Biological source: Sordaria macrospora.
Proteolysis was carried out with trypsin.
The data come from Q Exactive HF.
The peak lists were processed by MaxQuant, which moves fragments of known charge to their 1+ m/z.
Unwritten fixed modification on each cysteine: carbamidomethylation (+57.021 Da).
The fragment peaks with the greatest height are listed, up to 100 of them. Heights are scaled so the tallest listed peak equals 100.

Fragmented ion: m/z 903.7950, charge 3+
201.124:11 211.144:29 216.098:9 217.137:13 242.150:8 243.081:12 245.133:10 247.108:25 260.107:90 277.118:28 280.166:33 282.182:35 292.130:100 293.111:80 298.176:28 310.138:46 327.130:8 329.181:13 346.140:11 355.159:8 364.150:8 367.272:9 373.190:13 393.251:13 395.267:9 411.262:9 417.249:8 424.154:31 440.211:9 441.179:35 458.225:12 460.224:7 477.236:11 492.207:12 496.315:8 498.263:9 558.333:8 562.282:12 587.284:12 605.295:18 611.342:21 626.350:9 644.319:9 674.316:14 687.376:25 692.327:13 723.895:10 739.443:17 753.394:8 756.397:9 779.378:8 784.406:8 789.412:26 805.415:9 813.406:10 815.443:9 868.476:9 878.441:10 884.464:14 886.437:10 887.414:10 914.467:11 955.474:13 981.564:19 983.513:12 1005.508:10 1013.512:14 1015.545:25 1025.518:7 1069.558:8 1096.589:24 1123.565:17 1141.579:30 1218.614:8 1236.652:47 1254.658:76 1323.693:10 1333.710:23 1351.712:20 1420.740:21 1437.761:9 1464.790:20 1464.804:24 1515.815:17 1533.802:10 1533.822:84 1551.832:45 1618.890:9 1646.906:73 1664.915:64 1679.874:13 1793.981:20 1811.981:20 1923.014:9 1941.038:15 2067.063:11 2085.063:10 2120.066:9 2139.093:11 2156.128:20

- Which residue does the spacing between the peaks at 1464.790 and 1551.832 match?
  The distance between the peaks is 87.042, which fits the residue mass of serine (S), 87.032.

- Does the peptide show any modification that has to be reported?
  The answer is no.

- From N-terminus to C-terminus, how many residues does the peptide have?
  25 amino acid residues.

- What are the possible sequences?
  IPALTDKLEDGTPISLFESGAIMQY
How sure: 0.99

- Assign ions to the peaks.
  201.124 [internal IS] | 211.144 [b2] | 216.098 [internal SGA] | 217.137 [internal IM-CO] | 242.150 [internal GAI] | 245.133 [internal IM] | 260.107 [internal MQ] | 277.118 [internal FE] | 280.166 [internal PIS-H2O] | 282.182 [b3] | 292.130 [y2-H2O] | 293.111 [y2-NH3] | 298.176 [internal PIS] | 310.138 [y2] | 329.181 [internal SGAI] | 346.140 [internal FES-H2O] | 364.150 [internal FES] | 367.272 [a4] | 373.190 [internal IMQ] | 395.267 [b4] | 411.262 [internal PISL] | 424.154 [y3-NH3] | 441.179 [y3] | 477.236 [internal SLFE] | 496.315 [b5] | 558.333 [internal PISLF] | 611.342 [b6] | 626.350 [internal PALTDK] | 687.376 [internal PISLFE] | 723.895 [b14-H2O²⁺] | 739.443 [b7] | 981.564 [b9] | 1069.558 [b21-H2O²⁺] | 1096.589 [b10] | 1236.652 [b12-H2O] | 1254.658 [b12] | 1333.710 [b13-H2O] | 1351.712 [b13] | 1464.790 [b14] | 1533.822 [b15-H2O] | 1551.832 [b15] | 1646.906 [b16-H2O] | 1664.915 [b16] | 1793.981 [b17-H2O] | 1811.981 [b17] | 1923.014 [b18-H2O] | 1941.038 [b18] | 2067.063 [b20-H2O] | 2085.063 [b20] | 2139.093 [b21-NH3] | 2156.128 [b21]

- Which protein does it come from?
  Glutathione S-transferase (SMACR_04477, A0A8S9A1Q6), residues 58 to 82.

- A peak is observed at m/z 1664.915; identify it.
  Assignment for m/z 1664.915: b16, i.e. the first 16 residues (IPALTDKLEDGTPISL), charge 1+.

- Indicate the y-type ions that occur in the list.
  y2 and y3.